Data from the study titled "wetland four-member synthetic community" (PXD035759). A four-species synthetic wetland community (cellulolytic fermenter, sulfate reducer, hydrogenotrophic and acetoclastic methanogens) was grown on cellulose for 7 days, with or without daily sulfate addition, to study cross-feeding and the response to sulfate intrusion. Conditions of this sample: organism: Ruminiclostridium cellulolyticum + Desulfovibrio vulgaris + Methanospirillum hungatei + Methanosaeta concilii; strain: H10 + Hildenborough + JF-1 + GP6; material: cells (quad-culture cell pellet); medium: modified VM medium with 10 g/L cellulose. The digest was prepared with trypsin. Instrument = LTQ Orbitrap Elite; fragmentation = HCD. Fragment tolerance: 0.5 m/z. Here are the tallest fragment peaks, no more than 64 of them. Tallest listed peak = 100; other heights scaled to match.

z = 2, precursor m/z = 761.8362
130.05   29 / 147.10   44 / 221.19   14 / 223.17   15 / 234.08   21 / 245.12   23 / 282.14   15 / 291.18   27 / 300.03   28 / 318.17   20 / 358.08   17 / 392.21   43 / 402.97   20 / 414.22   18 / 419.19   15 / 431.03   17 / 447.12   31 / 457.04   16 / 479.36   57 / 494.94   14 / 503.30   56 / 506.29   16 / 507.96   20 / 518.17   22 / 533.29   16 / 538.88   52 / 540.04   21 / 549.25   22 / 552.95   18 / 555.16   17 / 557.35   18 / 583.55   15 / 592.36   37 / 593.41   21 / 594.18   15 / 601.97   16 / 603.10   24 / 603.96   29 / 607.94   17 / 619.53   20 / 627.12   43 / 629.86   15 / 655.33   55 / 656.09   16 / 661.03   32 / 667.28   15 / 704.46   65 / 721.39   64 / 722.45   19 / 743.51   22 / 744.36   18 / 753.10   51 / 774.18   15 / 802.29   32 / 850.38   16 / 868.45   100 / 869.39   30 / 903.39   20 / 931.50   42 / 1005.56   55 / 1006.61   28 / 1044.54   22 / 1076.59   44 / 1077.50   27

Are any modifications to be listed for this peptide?
No modification to report.

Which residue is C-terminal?
K, lysine.

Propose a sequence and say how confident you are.
DSDEAHFELSTGSK (prob. 99%)

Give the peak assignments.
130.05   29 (?) / 147.10   44 (y1) / 221.19   14 (?) / 223.17   15 (?) / 234.08   21 (y2) / 245.12   23 (?) / 282.14   15 (?) / 291.18   27 (y3) / 300.03   28 (b3-18) / 318.17   20 (b3) / 358.08   17 (?) / 392.21   43 (y4) / 402.97   20 (?) / 414.22   18 (?) / 419.19   15 (a4) / 431.03   17 (?) / 447.12   31 (b4) / 457.04   16 (?) / 479.36   57 (y5) / 494.94   14 (?) / 503.30   56 (y9^2) / 506.29   16 (?) / 507.96   20 (?) / 518.17   22 (b5) / 533.29   16 (?) / 538.88   52 (y10^2) / 540.04   21 (?) / 549.25   22 (?) / 552.95   18 (?) / 555.16   17 (?) / 557.35   18 (?) / 583.55   15 (?) / 592.36   37 (y6) / 593.41   21 (?) / 594.18   15 (?) / 601.97   16 (?) / 603.10   24 (?) / 603.96   29 (?) / 607.94   17 (?) / 619.53   20 (?) / 627.12   43 (?) / 629.86   15 (?) / 655.33   55 (b6) / 656.09   16 (?) / 661.03   32 (y12^2) / 667.28   15 (?) / 704.46   65 (y13^2) / 721.39   64 (y7) / 722.45   19 (y7 M+1) / 743.51   22 (?) / 744.36   18 (?) / 753.10   51 (parent-18^2) / 774.18   15 (?) / 802.29   32 (b7) / 850.38   16 (?) / 868.45   100 (y8) / 869.39   30 (y8 M+1) / 903.39   20 (a8) / 931.50   42 (b8) / 1005.56   55 (y9) / 1006.61   28 (y9 M+1) / 1044.54   22 (b9) / 1076.59   44 (y10) / 1077.50   27 (y10 M+1)

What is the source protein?
Flagellar M-ring protein FliF (Ccel_2051, B8I3Q4, Ruminiclostridium cellulolyticum), residues 91 to 104.

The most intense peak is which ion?
m/z 868.45 is identified as y8, representing the last 8 residues (FELSTGSK), charge 1+.

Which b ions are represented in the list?
b3, b4, b5, b6, b7, b8 and b9.